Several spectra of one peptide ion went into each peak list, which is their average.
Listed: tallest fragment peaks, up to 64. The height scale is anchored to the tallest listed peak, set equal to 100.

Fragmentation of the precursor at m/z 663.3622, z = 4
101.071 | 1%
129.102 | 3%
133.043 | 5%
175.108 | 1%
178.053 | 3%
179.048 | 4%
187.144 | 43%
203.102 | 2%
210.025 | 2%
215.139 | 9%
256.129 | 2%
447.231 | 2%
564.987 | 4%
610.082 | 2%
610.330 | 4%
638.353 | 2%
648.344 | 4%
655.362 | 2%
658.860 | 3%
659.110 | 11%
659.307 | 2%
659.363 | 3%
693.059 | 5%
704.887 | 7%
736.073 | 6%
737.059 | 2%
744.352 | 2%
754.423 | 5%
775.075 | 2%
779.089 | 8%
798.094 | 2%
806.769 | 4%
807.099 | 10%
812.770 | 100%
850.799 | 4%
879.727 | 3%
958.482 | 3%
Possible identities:
  TITEEIRDGKVISSREHVQSRPL - fairly confident
PTMs: none
Explained intensity: 77%
Interpreted peaks: 812.770 -> y21+++; 187.144 -> a2; 659.110 -> precursor-NH3++++; 215.139 -> b2; 779.089 -> y20+++; 704.887 -> y12++; 736.073 -> y19+++; 754.423 -> y13++; 693.059 -> y18+++; 564.987 -> y15+++; 648.344 -> y11++; 659.363 -> precursor-NH3++++ M+1; 658.860 -> precursor-H2O++++; 958.482 -> b8; 655.362 -> y17+++; 101.071 -> Imm-Q

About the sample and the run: The sample was obtained from Homo sapiens. Precursors were fragmented using HCD.